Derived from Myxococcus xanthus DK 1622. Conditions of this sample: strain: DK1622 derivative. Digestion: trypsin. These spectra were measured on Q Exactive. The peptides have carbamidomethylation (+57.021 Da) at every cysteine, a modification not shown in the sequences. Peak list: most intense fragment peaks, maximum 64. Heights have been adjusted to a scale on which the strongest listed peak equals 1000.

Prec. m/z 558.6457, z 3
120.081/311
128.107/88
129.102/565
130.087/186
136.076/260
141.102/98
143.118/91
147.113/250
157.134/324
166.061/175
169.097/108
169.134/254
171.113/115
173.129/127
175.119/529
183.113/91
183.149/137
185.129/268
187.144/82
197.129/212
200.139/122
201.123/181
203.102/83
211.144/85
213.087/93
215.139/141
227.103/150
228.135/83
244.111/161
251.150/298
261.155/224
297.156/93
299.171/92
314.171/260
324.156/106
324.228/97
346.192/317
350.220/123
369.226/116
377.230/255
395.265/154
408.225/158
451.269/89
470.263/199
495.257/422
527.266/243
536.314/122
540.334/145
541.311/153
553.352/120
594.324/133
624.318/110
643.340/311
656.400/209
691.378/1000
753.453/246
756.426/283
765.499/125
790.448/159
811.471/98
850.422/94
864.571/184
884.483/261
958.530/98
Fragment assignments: 147.113 (y1 +K), 261.155 (y3 +GG), 408.225 (y4 +F), 495.257 (y5 +S), 594.324 (y6 +V), 691.378 (y7 +P), 346.192 (y7 2+), 790.448 (y8 +V), 643.340 (b6), 756.426 (b7 +I), 884.483 (b8 +Q), 129.102 (y1-H2O), 130.087 (y1-NH3), 299.171 (int QGI), 120.081 (immonium F)
Candidate: KTLDQGIQVPVSFGGK
Chance of being right: 99%
Modified residues: none | Molecular formula: C75H124N20O23 | Calculated mass: 1672.9148 Da | Matched intensity: 37% | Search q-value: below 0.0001 | Protein: Adventurous gliding motility protein AglU (aglU, Q1D806) | Protein positions: 508-523